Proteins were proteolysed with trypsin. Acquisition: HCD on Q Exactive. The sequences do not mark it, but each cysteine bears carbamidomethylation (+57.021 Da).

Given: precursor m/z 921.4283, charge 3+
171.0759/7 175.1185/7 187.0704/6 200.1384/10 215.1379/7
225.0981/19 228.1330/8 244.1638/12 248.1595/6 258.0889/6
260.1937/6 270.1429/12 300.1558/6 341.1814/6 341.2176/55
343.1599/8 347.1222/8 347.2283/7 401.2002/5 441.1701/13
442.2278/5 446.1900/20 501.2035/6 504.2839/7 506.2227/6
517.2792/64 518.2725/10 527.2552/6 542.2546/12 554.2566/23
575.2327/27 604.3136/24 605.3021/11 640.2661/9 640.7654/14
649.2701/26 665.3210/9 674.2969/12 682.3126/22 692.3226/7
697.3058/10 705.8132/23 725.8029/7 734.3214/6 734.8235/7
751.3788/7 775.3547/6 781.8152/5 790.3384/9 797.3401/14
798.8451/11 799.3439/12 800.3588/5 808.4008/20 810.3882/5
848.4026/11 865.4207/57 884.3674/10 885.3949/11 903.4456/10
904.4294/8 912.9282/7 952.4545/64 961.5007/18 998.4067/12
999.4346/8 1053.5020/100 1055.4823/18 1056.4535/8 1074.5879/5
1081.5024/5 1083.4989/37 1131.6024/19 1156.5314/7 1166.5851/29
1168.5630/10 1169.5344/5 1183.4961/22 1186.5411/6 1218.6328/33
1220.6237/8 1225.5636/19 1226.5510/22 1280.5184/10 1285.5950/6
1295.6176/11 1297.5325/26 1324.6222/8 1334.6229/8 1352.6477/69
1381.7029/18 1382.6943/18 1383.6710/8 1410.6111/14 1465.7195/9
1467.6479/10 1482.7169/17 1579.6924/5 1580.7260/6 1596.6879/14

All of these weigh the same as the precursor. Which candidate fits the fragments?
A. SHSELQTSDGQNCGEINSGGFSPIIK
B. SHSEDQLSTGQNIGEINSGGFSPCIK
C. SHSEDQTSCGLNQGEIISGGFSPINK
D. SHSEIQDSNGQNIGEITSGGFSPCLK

Best fit: D

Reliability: 99%
Peak labels: 260.1937: y2, 517.2792: y4, 604.3136: y5, 751.3788: y6, 808.4008: y7, 865.4207: y8, 952.4545: y9, 1053.5020: y10, 527.2552: y10 2+, 1166.5851: y11, 1295.6176: y12, 1352.6477: y13, 1465.7195: y14, 225.0981: b2, 441.1701: b4, 554.2566: b5, 682.3126: b6, 797.3401: b7, 884.3674: b8, 998.4067: b9, 1183.4961: b11, 1297.5325: b12, 649.2701: b12 2+, 1410.6111: b13, 705.8132: b13 2+, 1467.6479: b14, 734.3214: b14 2+, 1596.6879: b15, 798.8451: b15 2+, 848.4026: y8-NH3, 1334.6229: y13-H2O, 1280.5184: b12-NH3, 640.2661: b12-H2O 2+, 640.7654: b12-NH3 2+, 697.3058: b13-NH3 2+, 725.8029: b14-NH3 2+, 790.3384: b15-NH3 2+, 187.0704: int GE, 200.1384: int NI-CO, 215.1379: int IT, 228.1330: int NI, 258.0889: int PC, 300.1558: int IGE, 401.2002: int GEIT, 734.8235: b14 2+ iso1, 799.3439: b15 2+ iso1